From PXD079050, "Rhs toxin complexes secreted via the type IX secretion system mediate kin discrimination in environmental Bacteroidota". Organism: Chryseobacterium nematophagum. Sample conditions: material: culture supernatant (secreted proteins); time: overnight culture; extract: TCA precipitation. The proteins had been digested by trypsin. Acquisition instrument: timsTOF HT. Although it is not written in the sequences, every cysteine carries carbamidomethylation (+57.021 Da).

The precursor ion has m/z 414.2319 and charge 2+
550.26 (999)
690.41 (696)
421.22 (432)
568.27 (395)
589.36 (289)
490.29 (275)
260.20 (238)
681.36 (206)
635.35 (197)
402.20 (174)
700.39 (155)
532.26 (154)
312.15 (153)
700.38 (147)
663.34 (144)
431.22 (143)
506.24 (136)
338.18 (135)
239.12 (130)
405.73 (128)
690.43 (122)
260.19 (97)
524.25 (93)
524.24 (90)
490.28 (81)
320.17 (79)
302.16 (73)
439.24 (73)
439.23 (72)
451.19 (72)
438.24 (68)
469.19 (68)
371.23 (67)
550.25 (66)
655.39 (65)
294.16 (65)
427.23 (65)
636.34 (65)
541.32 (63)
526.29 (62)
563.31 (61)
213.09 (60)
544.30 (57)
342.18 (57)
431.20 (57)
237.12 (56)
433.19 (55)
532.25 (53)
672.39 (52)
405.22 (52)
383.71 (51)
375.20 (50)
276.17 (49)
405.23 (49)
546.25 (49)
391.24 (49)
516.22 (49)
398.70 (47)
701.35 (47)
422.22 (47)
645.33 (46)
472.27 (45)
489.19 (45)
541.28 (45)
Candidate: HTVTELK - 90%
Modified residues: none
Theoretical neutral mass: 826.4549 Da
Error: -6.8 ppm
Intensity explained: 55%
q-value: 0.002
Protein's organism: Chryseobacterium nematophagum
Observed mass: 826.449 Da
Termini: one end was not made by the enzyme
Labelled peaks: 550.26 (b5-H2O), 690.41 (y6), 421.22 (b4-H2O), 568.27 (b5), 589.36 (y5), 490.29 (y4), 260.20 (y2), 681.36 (b6), 663.34 (b6-H2O), 431.22 (internal TVTE), 338.18 (b3), 239.12 (b2), 320.17 (b3-H2O), 439.23 (b4), 371.23 (y3-H2O), 672.39 (y6-H2O), 405.23 (precursor-H2O²⁺), 472.27 (y4-H2O)